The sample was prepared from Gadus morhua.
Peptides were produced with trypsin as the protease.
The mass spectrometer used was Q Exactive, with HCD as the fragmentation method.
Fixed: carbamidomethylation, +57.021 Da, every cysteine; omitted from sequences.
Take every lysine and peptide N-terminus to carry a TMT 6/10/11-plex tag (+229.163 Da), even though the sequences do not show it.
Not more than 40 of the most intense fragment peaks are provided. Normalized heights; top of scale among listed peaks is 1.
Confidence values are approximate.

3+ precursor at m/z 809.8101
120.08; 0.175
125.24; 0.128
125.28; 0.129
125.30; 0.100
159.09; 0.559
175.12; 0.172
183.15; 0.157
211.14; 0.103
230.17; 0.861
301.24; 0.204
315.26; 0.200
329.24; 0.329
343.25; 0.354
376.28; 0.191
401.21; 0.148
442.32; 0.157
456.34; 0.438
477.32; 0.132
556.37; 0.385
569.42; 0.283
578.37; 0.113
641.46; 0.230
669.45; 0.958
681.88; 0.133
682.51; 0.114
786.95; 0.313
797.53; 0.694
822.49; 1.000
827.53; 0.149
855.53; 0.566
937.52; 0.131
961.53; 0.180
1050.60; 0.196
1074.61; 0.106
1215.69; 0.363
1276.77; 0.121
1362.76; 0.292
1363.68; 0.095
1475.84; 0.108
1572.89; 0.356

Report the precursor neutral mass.
Computed: 2426.408 Da. Method: (m/z − 1.00728) × 3.

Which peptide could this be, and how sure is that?
  VLGGLWPLFGGELTKPER [0.99]

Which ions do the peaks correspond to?
b5+ = 669.45, intact tag = 230.17, b6+ = 855.53, immonium W = 159.09, b4+ = 556.37, y9+ = 1215.69, y12+ = 1572.89, b1+ = 329.24, y12++ = 786.95, y10+ = 1362.76, a5+ = 641.46, a1+ = 301.24, immonium F = 120.08, y1+ = 175.12, PL-CO internal = 183.15, b2+ = 442.32, a6+ = 827.53, y3+ = 401.21, y10++ = 681.88, y11+ = 1475.84, PL internal = 211.14
Another precursor seems to contribute: ILILDPFTTK, charge 2, m/z 810.01; its peaks: y1+ = 376.28, b2+ = 456.34, y2+ = 477.32, b3+ = 569.42, y3+ = 578.37, b4+ = 682.51, b5+ = 797.53, y5+ = 822.49, y6+ = 937.52, y7+ = 1050.60, y9+ = 1276.77